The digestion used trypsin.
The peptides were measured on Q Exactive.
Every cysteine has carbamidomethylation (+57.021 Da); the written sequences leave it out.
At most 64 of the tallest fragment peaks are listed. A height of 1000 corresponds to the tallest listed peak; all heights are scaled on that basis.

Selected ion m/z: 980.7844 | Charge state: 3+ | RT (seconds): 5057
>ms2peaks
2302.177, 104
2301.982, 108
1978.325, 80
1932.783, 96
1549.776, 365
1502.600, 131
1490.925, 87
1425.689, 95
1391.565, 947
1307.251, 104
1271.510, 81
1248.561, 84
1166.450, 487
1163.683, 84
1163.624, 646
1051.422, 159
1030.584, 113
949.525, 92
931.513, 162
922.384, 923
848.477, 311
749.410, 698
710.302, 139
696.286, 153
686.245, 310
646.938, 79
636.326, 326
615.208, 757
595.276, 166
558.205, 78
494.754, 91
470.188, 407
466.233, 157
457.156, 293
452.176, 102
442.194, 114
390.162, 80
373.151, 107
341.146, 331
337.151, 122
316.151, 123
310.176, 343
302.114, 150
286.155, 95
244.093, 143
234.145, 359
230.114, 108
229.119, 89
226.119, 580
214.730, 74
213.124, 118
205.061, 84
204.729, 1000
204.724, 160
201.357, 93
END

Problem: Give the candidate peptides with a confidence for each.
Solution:
  VWNVHIVTVDWAEPQDEPDDETMSK: 99%

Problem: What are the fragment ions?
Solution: int. PQ at 226.12, y2 at 234.15, int. QD at 244.09, b2 at 286.16, int. DW at 302.11, int. TVD at 316.15, int. PQD at 341.15, int. DWA at 373.15, int. DEPD at 457.16, y4 at 466.23, int. EPQD at 470.19, int. PDDET at 558.21, y5 at 595.28, b5 at 636.33, y12++ at 696.29, y6 at 710.30, b6 at 749.41, b7 at 848.48, y8 at 922.38, b8-H2O at 931.51, b8 at 949.53, b9-H2O at 1030.58, y9 at 1051.42, b10 at 1163.62, y10 at 1166.45, y12 at 1391.57, y13-H2O at 1502.60, b13 at 1549.78